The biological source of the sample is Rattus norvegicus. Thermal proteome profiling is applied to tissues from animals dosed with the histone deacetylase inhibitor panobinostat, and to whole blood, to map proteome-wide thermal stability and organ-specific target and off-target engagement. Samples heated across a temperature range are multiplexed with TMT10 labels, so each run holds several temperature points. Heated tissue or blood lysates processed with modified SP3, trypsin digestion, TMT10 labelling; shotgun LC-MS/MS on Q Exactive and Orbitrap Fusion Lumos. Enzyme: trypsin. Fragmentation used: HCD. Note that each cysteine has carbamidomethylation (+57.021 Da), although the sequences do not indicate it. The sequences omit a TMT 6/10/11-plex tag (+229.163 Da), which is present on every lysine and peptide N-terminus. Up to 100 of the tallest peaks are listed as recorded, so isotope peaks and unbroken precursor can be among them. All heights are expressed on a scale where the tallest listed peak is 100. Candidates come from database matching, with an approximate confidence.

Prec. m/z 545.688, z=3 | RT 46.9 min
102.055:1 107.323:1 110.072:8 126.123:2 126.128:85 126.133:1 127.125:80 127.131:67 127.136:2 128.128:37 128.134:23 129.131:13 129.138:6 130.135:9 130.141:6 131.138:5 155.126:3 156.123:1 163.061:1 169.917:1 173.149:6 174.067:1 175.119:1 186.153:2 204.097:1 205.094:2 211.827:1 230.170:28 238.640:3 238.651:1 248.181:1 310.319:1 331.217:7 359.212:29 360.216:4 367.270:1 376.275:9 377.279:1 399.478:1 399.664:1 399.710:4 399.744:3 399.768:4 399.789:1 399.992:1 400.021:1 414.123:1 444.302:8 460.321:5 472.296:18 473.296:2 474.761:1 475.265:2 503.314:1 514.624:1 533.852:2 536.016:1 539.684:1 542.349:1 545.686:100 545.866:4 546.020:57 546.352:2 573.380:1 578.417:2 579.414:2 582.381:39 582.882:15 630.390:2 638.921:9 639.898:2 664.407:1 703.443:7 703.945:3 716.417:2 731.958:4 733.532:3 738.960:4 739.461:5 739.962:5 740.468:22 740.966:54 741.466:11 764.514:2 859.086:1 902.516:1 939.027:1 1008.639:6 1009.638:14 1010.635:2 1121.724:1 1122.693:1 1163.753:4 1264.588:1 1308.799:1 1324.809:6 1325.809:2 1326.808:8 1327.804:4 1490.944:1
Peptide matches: {"EIPFSVKK": 0.99}
Mods: only the fixed ones
Calculated mass: 1634.0376 Da
Matched intensity: 74%
Bonds covered: 6 of 7
Source protein: Zinc finger, MYND-type containing 8 (Zmynd8, A0A8I5XZV4)
Residues the ladder does not order: S5-V6
Peak annotations: 545.69 precursor+++, 126.13 reporter, 127.13 reporter, 127.13 reporter, 546.02 precursor+++ isotope, 582.38 y6++, 128.13 reporter, 359.21 b1, 230.17 whole tag, 128.13 reporter, 472.30 b2, 582.88 y6++ isotope, 129.13 reporter, 130.14 reporter, 638.92 y7++, 376.28 y1, 444.30 a2, 331.22 a1, 129.14 reporter, 130.14 reporter, 131.14 reporter, 460.32 y4++, 360.22 b1 isotope, 1163.75 y6, 733.53 y2, 473.30 b2 isotope, 546.35 precursor+++ 2nd isotope, 127.14 reporter, 716.42 b4, 630.39 b7++, 533.85 y5++, 126.12 reporter, 902.52 b6, 126.13 reporter, 367.27 y2++, 377.28 y1 isotope, 573.38 y6-H2O++, 102.06 immonium E, 539.68 precursor-H2O+++